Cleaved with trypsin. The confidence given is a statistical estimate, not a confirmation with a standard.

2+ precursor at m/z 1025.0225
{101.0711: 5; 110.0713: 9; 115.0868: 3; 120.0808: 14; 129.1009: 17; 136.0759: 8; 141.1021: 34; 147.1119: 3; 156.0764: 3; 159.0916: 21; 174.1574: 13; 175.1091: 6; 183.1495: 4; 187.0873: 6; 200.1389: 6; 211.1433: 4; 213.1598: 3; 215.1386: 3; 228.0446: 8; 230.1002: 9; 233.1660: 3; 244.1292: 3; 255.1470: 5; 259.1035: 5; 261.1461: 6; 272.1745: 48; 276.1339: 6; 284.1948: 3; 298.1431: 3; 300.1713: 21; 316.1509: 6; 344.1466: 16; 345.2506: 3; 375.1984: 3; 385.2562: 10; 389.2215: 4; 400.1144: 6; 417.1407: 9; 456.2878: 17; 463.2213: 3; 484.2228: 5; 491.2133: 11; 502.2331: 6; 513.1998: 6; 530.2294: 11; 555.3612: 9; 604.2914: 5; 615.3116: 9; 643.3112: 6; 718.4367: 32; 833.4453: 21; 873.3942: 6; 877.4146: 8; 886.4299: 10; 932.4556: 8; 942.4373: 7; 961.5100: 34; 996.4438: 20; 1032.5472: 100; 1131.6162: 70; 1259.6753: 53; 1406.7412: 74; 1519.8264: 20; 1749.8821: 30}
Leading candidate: LWN(+0.98)DIFQVAQDYVALPR 0.95
PTMs: deamidation on N3
Chemical formula: C96H141N23O27
Monoisotopic mass: 2048.0367 Da
Error: -3.1 ppm
Intensity explained: 69%
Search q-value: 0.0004
Observed mass: 2048.030 Da
Matched peaks:
{101.0711: 5 [imm(Q)]; 110.0713: 9 [none]; 115.0868: 3 [none]; 120.0808: 14 [imm(F)]; 129.1009: 17 [none]; 136.0759: 8 [imm(Y)]; 141.1021: 34 [none]; 147.1119: 3 [none]; 156.0764: 3 [none]; 159.0916: 21 [imm(W)]; 174.1574: 13 [none]; 175.1091: 6 [none]; 183.1495: 4 [int LP-CO]; 187.0873: 6 [none]; 200.1389: 6 [none]; 211.1433: 4 [int LP]; 213.1598: 3 [none]; 215.1386: 3 [none]; 228.0446: 8 [none]; 230.1002: 9 [none]; 233.1660: 3 [none]; 244.1292: 3 [none]; 255.1470: 5 [y2-NH3]; 259.1035: 5 [none]; 261.1461: 6 [none]; 272.1745: 48 [y2]; 276.1339: 6 [int FQ]; 284.1948: 3 [int VAL]; 298.1431: 3 [none]; 300.1713: 21 [b2]; 316.1509: 6 [none]; 344.1466: 16 [int N(+0.98)DI]; 345.2506: 3 [none]; 375.1984: 3 [none]; 385.2562: 10 [y3]; 389.2215: 4 [int IFQ]; 400.1144: 6 [none]; 417.1407: 9 [int WN(+0.98)D]; 456.2878: 17 [none]; 463.2213: 3 [none]; 484.2228: 5 [none]; 491.2133: 11 [int N(+0.98)DIF]; 502.2331: 6 [a4]; 513.1998: 6 [b4-NH3]; 530.2294: 11 [b4]; 555.3612: 9 [y5]; 604.2914: 5 [none]; 615.3116: 9 [a5]; 643.3112: 6 [b5]; 718.4367: 32 [none]; 833.4453: 21 [y7]; 873.3942: 6 [none]; 877.4146: 8 [none]; 886.4299: 10 [none]; 932.4556: 8 [none]; 942.4373: 7 [none]; 961.5100: 34 [y8]; 996.4438: 20 [none]; 1032.5472: 100 [y9]; 1131.6162: 70 [y10]; 1259.6753: 53 [y11]; 1406.7412: 74 [y12]; 1519.8264: 20 [y13]; 1749.8821: 30 [y15]}